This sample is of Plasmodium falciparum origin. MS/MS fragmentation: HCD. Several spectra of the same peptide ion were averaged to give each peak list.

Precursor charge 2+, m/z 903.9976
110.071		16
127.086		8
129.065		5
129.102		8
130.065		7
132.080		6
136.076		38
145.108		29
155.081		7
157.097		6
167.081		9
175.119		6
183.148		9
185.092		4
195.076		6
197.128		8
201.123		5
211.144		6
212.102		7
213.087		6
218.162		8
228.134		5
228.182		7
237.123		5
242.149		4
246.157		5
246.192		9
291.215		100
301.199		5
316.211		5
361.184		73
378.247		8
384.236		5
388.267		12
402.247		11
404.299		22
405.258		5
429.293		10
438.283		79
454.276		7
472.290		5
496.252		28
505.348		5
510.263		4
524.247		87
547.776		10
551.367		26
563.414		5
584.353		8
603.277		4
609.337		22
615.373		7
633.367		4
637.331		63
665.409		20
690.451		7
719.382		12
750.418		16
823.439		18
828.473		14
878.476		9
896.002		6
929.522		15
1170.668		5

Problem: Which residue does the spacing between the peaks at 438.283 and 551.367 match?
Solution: Between the peaks lies a gap of 113.084, matching leucine or isoleucine (L/I), for which the residue mass is 113.084.

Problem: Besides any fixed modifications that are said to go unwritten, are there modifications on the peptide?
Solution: Yes, the peptide carries an iTRAQ 4-plex tag on the N-terminus and an iTRAQ 4-plex tag on K12.

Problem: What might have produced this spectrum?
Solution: [iTRAQ4plex]-TDYILQTYNIFK[iTRAQ4plex] (99%)

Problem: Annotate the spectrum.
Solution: 136.076 -> immonium Y, 145.108 -> whole tag, 218.162 -> a1+, 228.134 -> NI internal, 242.149 -> LQ internal, 246.157 -> b1+, 291.215 -> y1+, 361.184 -> b2+, 438.283 -> y2+, 496.252 -> a3+, 524.247 -> b3+, 551.367 -> y3+, 609.337 -> a4+, 633.367 -> y9-H2O++, 637.331 -> b4+, 665.409 -> y4+, 750.418 -> b5+, 828.473 -> y5+, 878.476 -> b6+, 929.522 -> y6+, 1170.668 -> y8+

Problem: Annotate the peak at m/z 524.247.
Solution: It is b3+ at m/z 524.247: the first 3 residues (TDY), charge 1+.